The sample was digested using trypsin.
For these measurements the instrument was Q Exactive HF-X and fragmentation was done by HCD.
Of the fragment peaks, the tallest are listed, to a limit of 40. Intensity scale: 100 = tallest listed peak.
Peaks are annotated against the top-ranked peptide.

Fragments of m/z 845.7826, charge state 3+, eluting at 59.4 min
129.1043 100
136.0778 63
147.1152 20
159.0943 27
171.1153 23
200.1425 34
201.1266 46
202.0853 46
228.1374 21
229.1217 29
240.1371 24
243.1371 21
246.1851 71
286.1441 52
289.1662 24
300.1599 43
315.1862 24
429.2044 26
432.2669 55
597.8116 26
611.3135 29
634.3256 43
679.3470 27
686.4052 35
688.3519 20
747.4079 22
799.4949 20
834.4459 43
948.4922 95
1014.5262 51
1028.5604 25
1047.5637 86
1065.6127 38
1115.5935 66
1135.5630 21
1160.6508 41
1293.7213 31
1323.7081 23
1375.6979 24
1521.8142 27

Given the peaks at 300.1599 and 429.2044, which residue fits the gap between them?
Observed 129.0445, residue mass 129.0426, matched to glutamate (E).

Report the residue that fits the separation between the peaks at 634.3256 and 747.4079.
That is a gap of 113.0823, so it matches leucine or isoleucine (L/I) (residue mass 113.0841).

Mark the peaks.
246.1851 → y2 +KV
432.2669 → y3 +W
634.3256 → y5 +SD
747.4079 → y6 +L
834.4459 → y7 +S
948.4922 → y8 +N
1047.5637 → y9 +V
1160.6508 → y10 +I
1323.7081 → y11 +Y
1521.8142 → y13 +PT
300.1599 → b3 +ADL
429.2044 → b4 +E
1014.5262 → b9
1375.6979 → b12 +PTY
688.3519 → b12^2
611.3135 → b6-H2O
597.8116 → b11-H2O^2
679.3470 → b12-H2O^2
201.1266 → internal TV
229.1217 → internal DL
243.1371 → internal LE
315.1862 → internal WK
136.0778 → imm Y
159.0943 → imm W

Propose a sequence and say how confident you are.
ADLETVEKQPTYIVNSLSDWKV
Match probability: 99%
Probable co-eluting peptide: SNFDLSNDLGNLLNR/2 at m/z 846.43, with b2 202.0853, y2 289.1662, y6 686.4052, y7 799.4949, y9 1028.5604, y10 1115.5935